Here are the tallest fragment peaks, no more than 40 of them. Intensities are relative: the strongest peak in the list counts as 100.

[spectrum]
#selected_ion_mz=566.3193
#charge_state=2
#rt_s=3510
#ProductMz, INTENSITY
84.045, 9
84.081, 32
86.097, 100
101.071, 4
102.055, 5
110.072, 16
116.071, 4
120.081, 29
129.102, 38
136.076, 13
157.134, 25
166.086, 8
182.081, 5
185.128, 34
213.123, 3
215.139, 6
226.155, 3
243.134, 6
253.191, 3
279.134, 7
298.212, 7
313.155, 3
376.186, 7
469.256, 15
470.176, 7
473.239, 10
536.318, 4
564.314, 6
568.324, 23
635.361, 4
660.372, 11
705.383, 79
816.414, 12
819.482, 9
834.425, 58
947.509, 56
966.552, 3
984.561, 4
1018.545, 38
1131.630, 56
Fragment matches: [(166.086, "y1 +F"), (313.155, "y2 +F"), (469.256, "y3 +R"), (568.324, "y4 +V"), (705.383, "y5 +H"), (834.425, "y6 +E"), (947.509, "y7 +I"), (1018.545, "y8 +A"), (185.128, "b2 +LA"), (298.212, "b3 +I"), (564.314, "b5 +EH"), (819.482, "b7 +VR"), (966.552, "b8 +F"), (816.414, "y6-18"), (157.134, "a2"), (536.318, "a5"), (1131.630, "precursor"), (215.139, "internal-IE-28"), (243.134, "internal-IE"), (84.045, "imm E-18"), (86.097, "imm L/I"), (102.055, "imm E"), (110.072, "imm H"), (120.081, "imm F")]
Possible peptides:
1. LAIEHVRFF (confident, 99%)
PTMs: none
Molecular formula: C55H82N14O12
Monoisotopic mass: 1130.6237 Da
Error: +0.3 ppm
Bond coverage: 8 of 8
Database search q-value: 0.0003
Observed mass: 1130.624 Da

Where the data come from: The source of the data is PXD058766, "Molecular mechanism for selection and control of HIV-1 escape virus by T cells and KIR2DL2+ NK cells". Species listed for the study: Homo sapiens and Human immunodeficiency virus 1. Sample conditions: strain: CD4.221-C*12:02; material: B lymphoblastoid cells; treatment: HIV-1 NL4-3 PolV472A infection; genotype: virus Pol V472A mutant; time: 3 days post infection; extract: HLA class I peptides (W6/32 immunoprecipitation); fraction: even fraction pool. There was no protease digestion in this experiment. The experiment used Q Exactive HF as its mass spectrometer.